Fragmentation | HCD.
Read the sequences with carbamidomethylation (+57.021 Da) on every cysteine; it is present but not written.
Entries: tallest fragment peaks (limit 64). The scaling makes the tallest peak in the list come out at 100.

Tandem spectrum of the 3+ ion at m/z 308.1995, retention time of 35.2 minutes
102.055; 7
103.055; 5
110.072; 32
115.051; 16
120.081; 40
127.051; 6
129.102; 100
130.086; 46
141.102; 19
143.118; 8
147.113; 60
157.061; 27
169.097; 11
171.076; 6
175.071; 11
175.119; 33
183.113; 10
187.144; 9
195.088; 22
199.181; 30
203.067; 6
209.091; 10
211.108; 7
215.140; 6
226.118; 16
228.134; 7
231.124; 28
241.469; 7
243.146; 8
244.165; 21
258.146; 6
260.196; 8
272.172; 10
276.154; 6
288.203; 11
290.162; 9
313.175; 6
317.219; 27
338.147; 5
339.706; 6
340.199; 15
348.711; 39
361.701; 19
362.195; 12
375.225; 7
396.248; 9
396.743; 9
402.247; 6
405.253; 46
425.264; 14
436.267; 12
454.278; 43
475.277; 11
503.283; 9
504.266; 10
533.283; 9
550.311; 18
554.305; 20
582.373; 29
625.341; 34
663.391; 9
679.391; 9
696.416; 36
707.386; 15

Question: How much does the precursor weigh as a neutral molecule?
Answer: 921.577 Da, where the mass equals 3 times (m/z − 1.00728).

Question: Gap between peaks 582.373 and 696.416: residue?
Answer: Gap 114.043: asparagine (N), residue mass 114.043.

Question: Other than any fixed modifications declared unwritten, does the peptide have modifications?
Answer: No modification to report.

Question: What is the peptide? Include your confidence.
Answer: LLNKHGIK
Conf.: 0.99

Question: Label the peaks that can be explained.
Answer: 129.102 = y1-H2O, 147.113 = y1, 405.253 = y7(2+), 130.086 = y1-NH3, 454.278 = y4, 348.711 = y6(2+), 696.416 = y6, 110.072 = imm(H), 199.181 = a2, 582.373 = y5, 317.219 = y3, 340.199 = y6-NH3(2+), 436.267 = y4-H2O, 396.743 = y7-NH3(2+), 679.391 = y6-NH3, 663.391 = b6, 260.196 = y2

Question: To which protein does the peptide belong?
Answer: Ribosomal L1 domain-containing protein 1 (RSL1D1, O76021), residues 117 to 124.